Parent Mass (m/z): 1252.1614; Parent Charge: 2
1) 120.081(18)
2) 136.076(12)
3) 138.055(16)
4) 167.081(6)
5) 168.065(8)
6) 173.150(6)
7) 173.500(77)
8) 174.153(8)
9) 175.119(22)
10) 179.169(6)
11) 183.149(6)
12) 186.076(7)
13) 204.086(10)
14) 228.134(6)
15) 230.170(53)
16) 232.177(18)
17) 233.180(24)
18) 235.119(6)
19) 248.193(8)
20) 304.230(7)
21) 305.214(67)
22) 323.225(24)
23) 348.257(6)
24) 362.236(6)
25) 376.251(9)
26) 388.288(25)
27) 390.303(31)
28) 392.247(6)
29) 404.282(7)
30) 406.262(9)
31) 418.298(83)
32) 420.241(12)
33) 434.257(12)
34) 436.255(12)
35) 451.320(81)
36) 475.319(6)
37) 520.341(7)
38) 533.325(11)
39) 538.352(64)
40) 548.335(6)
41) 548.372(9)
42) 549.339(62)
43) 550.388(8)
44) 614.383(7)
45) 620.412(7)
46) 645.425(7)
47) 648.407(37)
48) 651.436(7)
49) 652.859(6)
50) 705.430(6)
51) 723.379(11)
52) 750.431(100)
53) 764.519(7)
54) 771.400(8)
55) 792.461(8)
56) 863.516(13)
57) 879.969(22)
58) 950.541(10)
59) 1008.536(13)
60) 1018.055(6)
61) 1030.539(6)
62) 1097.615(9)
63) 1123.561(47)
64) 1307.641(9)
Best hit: (+304.21)-IMVGSTDDPSVFSLPDSK(+304.21)
Conf.: 99%
Calculated monoisotopic mass: 2502.3173 Da
Precursor mass error: -3.6 ppm
Matched intensity: 55%
Protein match: 5'-AMP-activated protein kinase subunit beta-2 (Prkab2, Q9QZH4)
Residues: 34-51
Taxon: Rattus norvegicus
Observed mass: 2502.308 Da
Fragment matches: 120.081 imm(F) | 305.214 tag ion | 390.303 a1 | 418.298 b1 | 451.320 y1 | 520.341 y2-H2O | 538.352 y2 | 549.339 b2 | 620.412 a3 | 648.407 b3 | 705.430 b4 | 750.431 y4 | 792.461 b5 | 863.516 y5 | 950.541 y6 | 1008.536 b7 | 1097.615 y7 | 1123.561 b8 | 1307.641 b10

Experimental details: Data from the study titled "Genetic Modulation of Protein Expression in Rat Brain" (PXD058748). The sample derives from Rattus norvegicus. Conditions of this sample: material: whole brain. The protease here was trypsin. Acquisition details: instrument Orbitrap Fusion, fragmentation HCD.